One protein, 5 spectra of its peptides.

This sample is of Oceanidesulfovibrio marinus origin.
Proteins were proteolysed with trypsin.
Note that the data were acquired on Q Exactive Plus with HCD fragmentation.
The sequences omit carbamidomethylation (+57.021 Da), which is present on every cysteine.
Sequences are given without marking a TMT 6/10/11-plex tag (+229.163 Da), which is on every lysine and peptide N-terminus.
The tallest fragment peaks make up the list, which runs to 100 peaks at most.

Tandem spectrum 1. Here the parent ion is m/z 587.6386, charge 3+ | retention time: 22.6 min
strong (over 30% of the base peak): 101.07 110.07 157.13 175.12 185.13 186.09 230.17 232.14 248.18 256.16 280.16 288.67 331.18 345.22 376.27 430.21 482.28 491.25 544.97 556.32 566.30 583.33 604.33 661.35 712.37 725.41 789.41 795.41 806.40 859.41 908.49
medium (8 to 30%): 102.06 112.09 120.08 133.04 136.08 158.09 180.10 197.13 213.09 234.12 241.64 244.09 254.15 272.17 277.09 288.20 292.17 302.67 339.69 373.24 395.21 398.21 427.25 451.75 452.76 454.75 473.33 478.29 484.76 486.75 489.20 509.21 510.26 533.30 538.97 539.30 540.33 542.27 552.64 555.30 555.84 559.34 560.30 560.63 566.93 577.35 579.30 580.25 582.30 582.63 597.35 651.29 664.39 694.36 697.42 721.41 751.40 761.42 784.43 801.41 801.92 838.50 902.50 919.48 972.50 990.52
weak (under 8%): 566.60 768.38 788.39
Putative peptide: M[Oxidation]NIGQIM[Oxidation]ETHLGR, probability 99%
What each peak is:
* 101.07 = immonium Q
* 102.06 = immonium E
* 110.07 = immonium H
* 112.09 = immonium R-NH3
* 158.09 = y1-NH3
* 175.12 = y1
* 230.17 = cleaved tag
* 232.14 = y2
* 241.64 = y4 2+
* 292.17 = y5 2+
* 345.22 = y3
* 398.21 = y7-CH4SO 2+
* 427.25 = b2-CH4SO
* 430.21 = y7 2+
* 454.75 = y8-CH4SO 2+
* 482.28 = y4
* 486.75 = y8 2+
* 491.25 = b2
* 540.33 = b3-CH4SO
* 542.27 = y9-NH3 2+
* 566.30 = y5-NH3
* 583.33 = y5
* 597.35 = b4-CH4SO
* 604.33 = b3
* 661.35 = b4
* 694.36 = y6-H2O
* 712.37 = y6
* 725.41 = b5-CH4SO
* 761.42 = a5
* 789.41 = b5
* 795.41 = y7-CH4SO
* 838.50 = b6-CH4SO
* 859.41 = y7
* 902.50 = b6
* 908.49 = y8-CH4SO
* 972.50 = y8

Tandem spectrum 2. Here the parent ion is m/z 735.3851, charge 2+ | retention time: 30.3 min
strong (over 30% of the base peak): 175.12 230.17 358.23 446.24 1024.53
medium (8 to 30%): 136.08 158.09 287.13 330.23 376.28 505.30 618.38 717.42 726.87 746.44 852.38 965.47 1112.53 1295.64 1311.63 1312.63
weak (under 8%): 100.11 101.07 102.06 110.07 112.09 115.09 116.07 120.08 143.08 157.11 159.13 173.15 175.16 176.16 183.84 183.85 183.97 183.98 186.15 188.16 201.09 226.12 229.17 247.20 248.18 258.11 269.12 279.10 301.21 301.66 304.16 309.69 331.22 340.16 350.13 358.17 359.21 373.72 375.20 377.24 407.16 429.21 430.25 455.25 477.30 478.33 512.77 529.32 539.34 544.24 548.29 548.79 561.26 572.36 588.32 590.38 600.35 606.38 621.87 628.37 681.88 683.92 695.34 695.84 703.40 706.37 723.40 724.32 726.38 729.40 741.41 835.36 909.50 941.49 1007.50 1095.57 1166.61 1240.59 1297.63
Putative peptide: QFLQYDAAER, probability 99%
What each peak is:
* 101.07 = immonium Q
* 102.06 = immonium E
* 112.09 = immonium R-NH3
* 115.09 = internal AA-CO
* 120.08 = immonium F
* 136.08 = immonium Y
* 143.08 = internal AA
* 157.11 = y1-H2O
* 158.09 = y1-NH3
* 175.12 = y1
* 201.09 = internal AE
* 230.17 = cleaved tag
* 258.11 = internal DAA
* 279.10 = internal YD
* 287.13 = y2-NH3
* 304.16 = y2
* 330.23 = a1
* 350.13 = internal YDA
* 358.17 = y3-NH3
* 358.23 = b1
* 375.20 = y3
* 407.16 = internal QYD
* 429.21 = y4-NH3
* 446.24 = y4
* 505.30 = b2
* 544.24 = y5-NH3
* 561.26 = y5
* 590.38 = a3
* 618.38 = b3
* 724.32 = y6
* 726.38 = precursor-H2O 2+
* 726.87 = precursor-NH3 2+
* 746.44 = b4
* 835.36 = y7-NH3
* 852.38 = y7
* 909.50 = b5
* 965.47 = y8
* 1007.50 = b6-NH3
* 1024.53 = b6
* 1095.57 = b7
* 1112.53 = y9
* 1166.61 = b8
* 1295.64 = b9

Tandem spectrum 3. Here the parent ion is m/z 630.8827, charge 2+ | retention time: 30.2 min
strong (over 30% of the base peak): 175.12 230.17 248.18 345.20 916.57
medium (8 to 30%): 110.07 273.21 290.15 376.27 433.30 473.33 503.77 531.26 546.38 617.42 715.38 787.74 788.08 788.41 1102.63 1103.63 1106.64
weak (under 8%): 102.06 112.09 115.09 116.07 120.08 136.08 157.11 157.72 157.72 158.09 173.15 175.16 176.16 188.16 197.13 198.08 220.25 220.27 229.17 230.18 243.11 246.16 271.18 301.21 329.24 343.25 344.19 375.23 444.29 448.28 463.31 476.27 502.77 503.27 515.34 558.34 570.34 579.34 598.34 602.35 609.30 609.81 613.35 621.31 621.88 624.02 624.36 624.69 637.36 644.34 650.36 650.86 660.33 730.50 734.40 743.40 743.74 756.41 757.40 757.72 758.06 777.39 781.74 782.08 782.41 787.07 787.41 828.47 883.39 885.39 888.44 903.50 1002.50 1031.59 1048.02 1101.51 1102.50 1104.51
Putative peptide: DGELALGK, probability 99%
What each peak is:
* 102.06 = immonium E
* 230.17 = cleaved tag
* 345.20 = b1
* 376.27 = y1
* 433.30 = y2
* 531.26 = b3
* 546.38 = y3
* 617.42 = y4
* 621.88 = precursor-H2O 2+
* 644.34 = b4
* 715.38 = b5
* 730.50 = y5
* 828.47 = b6
* 916.57 = y7

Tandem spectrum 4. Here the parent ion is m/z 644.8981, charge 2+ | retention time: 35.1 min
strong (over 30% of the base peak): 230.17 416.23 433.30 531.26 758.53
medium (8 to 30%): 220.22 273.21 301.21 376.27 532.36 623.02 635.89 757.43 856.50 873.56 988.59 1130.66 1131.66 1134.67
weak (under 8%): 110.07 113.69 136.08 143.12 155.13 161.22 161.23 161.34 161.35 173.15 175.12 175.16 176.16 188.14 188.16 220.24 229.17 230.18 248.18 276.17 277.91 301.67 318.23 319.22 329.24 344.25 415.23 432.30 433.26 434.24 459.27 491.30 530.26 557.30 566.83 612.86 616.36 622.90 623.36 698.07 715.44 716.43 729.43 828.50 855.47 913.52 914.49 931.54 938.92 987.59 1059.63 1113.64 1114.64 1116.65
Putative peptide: ADDILVGK, probability 99%
What each peak is:
* 230.17 = cleaved tag
* 273.21 = a1
* 301.21 = b1
* 376.27 = y1
* 416.23 = b2
* 433.30 = y2
* 531.26 = b3
* 532.36 = y3
* 635.89 = precursor-H2O 2+
* 729.43 = a5
* 757.43 = b5
* 758.53 = y5
* 828.50 = a6
* 856.50 = b6
* 873.56 = y6
* 913.52 = b7
* 988.59 = y7

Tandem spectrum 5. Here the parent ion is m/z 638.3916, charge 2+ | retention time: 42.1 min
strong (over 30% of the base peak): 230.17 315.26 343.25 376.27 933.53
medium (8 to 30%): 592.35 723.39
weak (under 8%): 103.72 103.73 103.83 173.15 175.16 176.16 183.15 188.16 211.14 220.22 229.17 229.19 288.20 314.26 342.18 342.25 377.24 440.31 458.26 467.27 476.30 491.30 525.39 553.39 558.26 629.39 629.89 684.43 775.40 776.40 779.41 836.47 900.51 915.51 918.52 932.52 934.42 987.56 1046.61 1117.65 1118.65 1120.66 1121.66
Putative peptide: IPLMTDK, probability 99%
What each peak is:
* 183.15 = internal PL-CO
* 211.14 = internal PL
* 230.17 = cleaved tag
* 315.26 = a1
* 342.18 = internal PLM
* 343.25 = b1
* 376.27 = y1
* 440.31 = b2
* 458.26 = y6-H2O 2+
* 467.27 = y6 2+
* 491.30 = y2
* 525.39 = a3
* 553.39 = b3
* 558.26 = internal PLMTD
* 592.35 = y3
* 629.39 = precursor-H2O 2+
* 629.89 = precursor-H2O 2+ isotope
* 684.43 = b4
* 723.39 = y4
* 836.47 = y5
* 900.51 = b6
* 915.51 = y6-H2O
* 933.53 = y6

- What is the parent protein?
  DNA-directed RNA polymerase subunit beta (rpoB, A0ABX6NLD5).

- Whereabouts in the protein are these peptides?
  QFLQYDAAER (30-39), IPLMTDK (125-131), DGELALGK (791-798), ADDILVGK (879-886), MNIGQIMETHLGR (1126-1138).

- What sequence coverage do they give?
  The covered part amounts to 46 of 1367 residues (3%).